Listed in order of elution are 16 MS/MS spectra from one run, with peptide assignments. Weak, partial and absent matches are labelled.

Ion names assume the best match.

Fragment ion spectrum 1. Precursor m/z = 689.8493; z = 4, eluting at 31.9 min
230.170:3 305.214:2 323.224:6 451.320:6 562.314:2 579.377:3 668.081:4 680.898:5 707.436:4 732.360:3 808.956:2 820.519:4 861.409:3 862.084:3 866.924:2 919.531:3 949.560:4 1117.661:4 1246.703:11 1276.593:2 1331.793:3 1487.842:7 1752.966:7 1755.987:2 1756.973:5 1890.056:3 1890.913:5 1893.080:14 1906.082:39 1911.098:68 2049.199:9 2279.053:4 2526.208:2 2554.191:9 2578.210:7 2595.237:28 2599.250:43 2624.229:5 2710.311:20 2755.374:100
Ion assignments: no assignments
Interpretation: unidentified

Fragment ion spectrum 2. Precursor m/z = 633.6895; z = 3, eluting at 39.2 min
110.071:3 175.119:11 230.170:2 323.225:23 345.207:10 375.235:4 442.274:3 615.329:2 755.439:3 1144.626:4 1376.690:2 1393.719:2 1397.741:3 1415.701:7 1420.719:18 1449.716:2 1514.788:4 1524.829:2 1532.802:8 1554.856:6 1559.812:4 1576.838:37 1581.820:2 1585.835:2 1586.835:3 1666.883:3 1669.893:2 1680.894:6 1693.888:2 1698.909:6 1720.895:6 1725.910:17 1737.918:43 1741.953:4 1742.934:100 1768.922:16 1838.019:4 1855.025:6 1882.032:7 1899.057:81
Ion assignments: no assignments
Interpretation: not identified

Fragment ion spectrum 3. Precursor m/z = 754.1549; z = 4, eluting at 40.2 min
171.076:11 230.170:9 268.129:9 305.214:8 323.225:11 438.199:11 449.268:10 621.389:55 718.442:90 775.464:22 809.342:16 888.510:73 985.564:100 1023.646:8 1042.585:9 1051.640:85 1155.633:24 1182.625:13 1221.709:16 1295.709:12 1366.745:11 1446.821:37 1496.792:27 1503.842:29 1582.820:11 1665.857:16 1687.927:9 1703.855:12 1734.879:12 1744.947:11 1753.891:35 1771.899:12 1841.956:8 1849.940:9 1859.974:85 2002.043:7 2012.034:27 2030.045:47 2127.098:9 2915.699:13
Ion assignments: no assignments
Interpretation: no confident match

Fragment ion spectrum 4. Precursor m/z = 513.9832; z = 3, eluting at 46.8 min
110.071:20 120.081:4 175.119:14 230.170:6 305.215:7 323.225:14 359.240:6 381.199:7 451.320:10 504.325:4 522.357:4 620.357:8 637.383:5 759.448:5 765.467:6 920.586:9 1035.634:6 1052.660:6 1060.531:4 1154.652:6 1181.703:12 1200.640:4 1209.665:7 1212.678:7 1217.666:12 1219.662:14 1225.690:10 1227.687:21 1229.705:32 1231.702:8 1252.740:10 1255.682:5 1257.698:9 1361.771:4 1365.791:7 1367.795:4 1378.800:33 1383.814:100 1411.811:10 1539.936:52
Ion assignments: 1539.936 [precursor]; 175.119 [y1]; 1181.703 [b5]; 1252.740 [b6]; 920.586 [y5]; 620.357 [b3]; 305.215 [intact tag]; 1035.634 [b4-NH3]; 359.240 [y3]; 1052.660 [b4]
Interpretation: [+304.2071]-SLDK[+304.2071]EAIR (65%) or [+304.2071]-LDSK[+304.2071]EALR (5%)

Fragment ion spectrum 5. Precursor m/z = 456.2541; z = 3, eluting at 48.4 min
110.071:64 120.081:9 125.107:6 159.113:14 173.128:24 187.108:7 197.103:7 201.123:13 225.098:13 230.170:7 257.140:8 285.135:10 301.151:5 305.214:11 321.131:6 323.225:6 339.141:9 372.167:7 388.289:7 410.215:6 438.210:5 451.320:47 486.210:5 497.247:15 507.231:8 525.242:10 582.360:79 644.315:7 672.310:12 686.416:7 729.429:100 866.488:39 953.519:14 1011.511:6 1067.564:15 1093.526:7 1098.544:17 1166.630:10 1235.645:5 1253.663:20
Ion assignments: no assignments
Interpretation: unidentified

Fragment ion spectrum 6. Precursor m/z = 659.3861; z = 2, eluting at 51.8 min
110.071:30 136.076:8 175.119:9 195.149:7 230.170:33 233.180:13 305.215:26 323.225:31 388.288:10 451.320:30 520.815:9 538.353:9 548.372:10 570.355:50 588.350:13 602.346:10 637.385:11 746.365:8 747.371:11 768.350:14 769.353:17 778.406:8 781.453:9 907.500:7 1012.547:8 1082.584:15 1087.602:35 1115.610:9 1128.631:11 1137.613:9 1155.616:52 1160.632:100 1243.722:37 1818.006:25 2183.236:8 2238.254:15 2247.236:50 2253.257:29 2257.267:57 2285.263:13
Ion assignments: no assignments
Interpretation: no peptide assigned

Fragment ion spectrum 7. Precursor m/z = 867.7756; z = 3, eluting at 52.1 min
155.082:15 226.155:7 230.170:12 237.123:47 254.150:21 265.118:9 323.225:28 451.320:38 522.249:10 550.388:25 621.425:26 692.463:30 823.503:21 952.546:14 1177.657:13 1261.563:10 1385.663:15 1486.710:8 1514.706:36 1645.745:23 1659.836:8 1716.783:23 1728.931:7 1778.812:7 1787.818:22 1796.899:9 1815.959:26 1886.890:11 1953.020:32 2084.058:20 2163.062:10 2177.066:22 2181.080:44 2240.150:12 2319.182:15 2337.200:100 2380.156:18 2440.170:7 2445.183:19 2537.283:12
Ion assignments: 451.320 [y1]; 692.463 [y4]; 621.425 [y3]; 550.388 [y2]; 254.150 [internal-PGV]; 823.503 [y5]; 952.546 [y6]; 1177.657 [y8]; 522.249 [internal-PGVMH]; 1778.812 [b13]
Interpretation: [+304.2071]-TYPGVMHSSC[+57.0215]PQEMAAVK[+304.2071] (90%)
Elemental formula: C100[13C]14H183N25[15N]4O33S3; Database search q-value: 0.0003; Source protein: Acyl-protein thioesterase 2 (Lypla2, Q9QYL8); Stretches of unproven order: T1-C10, P11-Q12

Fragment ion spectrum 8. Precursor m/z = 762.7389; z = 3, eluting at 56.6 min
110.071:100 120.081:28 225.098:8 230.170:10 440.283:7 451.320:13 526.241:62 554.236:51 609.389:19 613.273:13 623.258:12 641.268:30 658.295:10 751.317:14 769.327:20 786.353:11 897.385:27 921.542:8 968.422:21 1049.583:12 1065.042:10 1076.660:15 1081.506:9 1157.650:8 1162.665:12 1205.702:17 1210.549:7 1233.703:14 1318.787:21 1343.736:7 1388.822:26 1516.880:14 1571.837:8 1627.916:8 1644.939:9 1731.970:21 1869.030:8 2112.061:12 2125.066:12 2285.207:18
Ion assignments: no assignments
Interpretation: no reliable match

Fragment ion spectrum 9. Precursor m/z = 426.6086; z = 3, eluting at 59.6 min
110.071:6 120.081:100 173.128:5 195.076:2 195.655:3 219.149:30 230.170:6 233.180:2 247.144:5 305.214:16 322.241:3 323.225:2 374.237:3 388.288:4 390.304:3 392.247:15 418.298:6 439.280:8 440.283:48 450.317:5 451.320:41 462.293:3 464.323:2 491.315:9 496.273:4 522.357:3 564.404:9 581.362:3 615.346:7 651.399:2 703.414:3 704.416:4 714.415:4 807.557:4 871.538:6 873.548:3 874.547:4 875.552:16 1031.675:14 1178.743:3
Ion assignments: no assignments
Interpretation: unassigned

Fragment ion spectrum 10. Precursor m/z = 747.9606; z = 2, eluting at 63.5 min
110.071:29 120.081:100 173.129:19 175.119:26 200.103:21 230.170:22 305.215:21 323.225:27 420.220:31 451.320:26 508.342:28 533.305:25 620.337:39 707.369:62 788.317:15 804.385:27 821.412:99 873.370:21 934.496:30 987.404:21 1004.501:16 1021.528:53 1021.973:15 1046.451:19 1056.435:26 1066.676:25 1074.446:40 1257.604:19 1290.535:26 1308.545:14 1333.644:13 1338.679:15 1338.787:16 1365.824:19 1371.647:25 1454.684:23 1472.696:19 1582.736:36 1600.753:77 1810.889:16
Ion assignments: 451.320 [y1]; 305.215 [intact tag]
Interpretation: [+304.2071]-QAIADLQK[+304.2071] (25%) or [+304.2071]-MLARAVAFRR (5%)

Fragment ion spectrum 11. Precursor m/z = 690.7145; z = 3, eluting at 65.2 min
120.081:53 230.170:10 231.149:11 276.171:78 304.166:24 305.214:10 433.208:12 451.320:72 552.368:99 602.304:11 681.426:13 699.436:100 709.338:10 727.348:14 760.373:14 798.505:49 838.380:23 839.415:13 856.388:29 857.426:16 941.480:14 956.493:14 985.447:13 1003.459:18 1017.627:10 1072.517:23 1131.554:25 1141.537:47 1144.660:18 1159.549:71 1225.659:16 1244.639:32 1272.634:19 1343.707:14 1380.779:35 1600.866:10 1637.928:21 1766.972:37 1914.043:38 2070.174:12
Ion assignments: 1766.972 [b13]; 1380.779 [y12-NH3]; 857.426 [b5]; 760.373 [b4]; 956.493 [b6]; 839.415 [b5-H2O]; 602.304 [b2]; 305.214 [intact tag]
Interpretation: [+304.2071]-HC[+57.0215]ASPVLNRASLRER (80%)

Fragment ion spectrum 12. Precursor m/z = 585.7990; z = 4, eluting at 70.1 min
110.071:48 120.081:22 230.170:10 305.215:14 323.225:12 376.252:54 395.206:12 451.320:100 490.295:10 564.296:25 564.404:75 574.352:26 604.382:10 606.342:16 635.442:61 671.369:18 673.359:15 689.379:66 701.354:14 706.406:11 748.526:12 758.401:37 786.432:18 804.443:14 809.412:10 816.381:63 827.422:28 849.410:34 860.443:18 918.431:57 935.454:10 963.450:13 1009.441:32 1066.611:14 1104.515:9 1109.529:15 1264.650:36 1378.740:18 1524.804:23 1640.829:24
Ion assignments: no assignments
Interpretation: no reliable match
Part of the spectrum fits: [+304.2071]-APTDC[+57.0215]C[+57.0215]LALK[+304.2071], 3+, precursor 586.32. Ions: 451.320 [y1]; 564.404 [y2]; 574.352 [b3]; 635.442 [y3]; 689.379 [b4]; 748.526 [y4]; 849.410 [b5]; 1009.441 [b6]

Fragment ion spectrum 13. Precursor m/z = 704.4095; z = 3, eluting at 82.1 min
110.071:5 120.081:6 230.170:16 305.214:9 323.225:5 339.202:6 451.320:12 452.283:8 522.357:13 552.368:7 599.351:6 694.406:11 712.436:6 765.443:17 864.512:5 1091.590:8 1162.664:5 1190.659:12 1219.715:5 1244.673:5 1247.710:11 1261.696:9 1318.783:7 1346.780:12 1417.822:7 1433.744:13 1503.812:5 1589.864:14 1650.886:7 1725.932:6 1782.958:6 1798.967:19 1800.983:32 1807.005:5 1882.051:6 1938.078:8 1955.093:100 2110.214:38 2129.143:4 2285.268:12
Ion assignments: 765.443 [y4]; 1589.864 [b11]; 522.357 [y2]; 451.320 [y1]; 1346.780 [b9]; 1247.710 [b8]; 1261.696 [y9-NH3]; 305.214 [intact tag]; 1318.783 [a9]; 864.512 [y5]; 1219.715 [a8]
Interpretation: [+304.2071]-MIQRLTAEVENAK[+304.2071] (70%)

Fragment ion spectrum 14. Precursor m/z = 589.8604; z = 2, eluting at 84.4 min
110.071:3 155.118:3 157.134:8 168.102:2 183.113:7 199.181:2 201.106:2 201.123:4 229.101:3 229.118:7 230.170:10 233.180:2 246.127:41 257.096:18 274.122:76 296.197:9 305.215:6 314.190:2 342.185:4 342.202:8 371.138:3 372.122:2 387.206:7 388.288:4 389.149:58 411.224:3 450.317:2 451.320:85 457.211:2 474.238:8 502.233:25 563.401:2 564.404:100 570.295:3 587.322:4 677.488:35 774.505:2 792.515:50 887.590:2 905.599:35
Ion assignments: 564.404 [y2]; 451.320 [y1]; 677.488 [y3]; 502.233 [b4]; 257.096 [b2-H2O]; 474.238 [a4]; 305.215 [intact tag]; 774.505 [y4-NH3]; 887.590 [y5-NH3]
Interpretation: [+42.0106]-MTLNLIK[+304.2071] (30%)

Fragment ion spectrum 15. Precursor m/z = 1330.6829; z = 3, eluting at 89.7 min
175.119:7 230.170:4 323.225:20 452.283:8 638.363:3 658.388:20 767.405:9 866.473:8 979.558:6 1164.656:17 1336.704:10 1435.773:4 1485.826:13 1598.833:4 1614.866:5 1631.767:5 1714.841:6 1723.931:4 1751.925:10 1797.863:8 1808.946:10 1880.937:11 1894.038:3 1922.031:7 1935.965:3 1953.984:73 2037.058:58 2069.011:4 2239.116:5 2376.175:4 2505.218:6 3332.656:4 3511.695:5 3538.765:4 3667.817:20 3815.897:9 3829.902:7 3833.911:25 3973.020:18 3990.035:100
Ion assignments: no assignments
Interpretation: no peptide assigned

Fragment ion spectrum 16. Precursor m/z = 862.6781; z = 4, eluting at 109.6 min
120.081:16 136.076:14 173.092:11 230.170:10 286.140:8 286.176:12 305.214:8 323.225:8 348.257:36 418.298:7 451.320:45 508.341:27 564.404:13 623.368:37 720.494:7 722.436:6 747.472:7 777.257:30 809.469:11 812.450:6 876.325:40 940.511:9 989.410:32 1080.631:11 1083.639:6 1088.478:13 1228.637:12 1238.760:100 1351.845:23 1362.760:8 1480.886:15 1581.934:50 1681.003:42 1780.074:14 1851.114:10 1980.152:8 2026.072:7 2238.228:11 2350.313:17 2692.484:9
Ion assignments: no assignments
Interpretation: unidentified

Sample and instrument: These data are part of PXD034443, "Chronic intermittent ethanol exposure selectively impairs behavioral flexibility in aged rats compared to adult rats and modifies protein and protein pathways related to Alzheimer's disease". Origin (species): Rattus norvegicus. Conditions of this sample: material: hippocampus; time: young adult (8 weeks old at start); tmt mix: ethanol gavage and water gavage rats; fraction: 5. Protein cleavage by trypsin. Source instrument: Q Exactive HF.